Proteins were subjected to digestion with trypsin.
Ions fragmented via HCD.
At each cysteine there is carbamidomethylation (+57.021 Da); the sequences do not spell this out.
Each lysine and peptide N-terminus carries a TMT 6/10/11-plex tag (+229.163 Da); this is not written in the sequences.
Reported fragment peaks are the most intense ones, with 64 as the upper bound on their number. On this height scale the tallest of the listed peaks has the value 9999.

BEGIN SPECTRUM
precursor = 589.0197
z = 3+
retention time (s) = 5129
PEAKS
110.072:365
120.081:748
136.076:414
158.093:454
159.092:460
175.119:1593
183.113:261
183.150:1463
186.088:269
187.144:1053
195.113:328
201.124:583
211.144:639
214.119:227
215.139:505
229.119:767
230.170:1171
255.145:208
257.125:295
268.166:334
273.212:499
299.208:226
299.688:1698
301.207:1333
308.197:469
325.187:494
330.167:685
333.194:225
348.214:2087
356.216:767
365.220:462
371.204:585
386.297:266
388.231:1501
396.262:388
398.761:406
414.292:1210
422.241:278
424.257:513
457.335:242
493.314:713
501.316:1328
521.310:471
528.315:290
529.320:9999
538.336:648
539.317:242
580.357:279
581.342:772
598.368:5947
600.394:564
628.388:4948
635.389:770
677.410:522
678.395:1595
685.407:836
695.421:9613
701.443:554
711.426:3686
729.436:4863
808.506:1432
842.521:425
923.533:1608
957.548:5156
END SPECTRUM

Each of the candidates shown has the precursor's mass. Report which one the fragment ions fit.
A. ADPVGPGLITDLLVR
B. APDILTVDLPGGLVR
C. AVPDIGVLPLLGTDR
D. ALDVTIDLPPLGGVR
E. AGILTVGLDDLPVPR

D - ALDVTIDLPPLGGVR.

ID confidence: secure
Fragment assignments:
175.119	y1
388.231	y4
501.316	y5
598.368	y6
299.688	y6++
695.421	y7
348.214	y7++
808.506	y8
923.533	y9
301.207	b1
414.292	b2
529.320	b3
628.388	b4
729.436	b5
842.521	b6
957.548	b7
158.093	y1-NH3
371.204	y4-NH3
581.342	y6-NH3
678.395	y7-NH3
711.426	b5-H2O
273.212	a1
386.297	a2
600.394	a4
701.443	a5
183.113	internal VT-H2O
183.150	internal LP-CO
187.144	internal TI-CO
195.113	internal PP
201.124	internal VT
211.144	internal LP
214.119	internal GGV
215.139	internal TI
229.119	internal LD
268.166	internal PLG
308.197	internal LPP
325.187	internal PLGG
330.167	internal TID
365.220	internal PPLG
422.241	internal PPLGG
424.257	internal PLGGV
521.310	internal PPLGGV
230.170	tag ion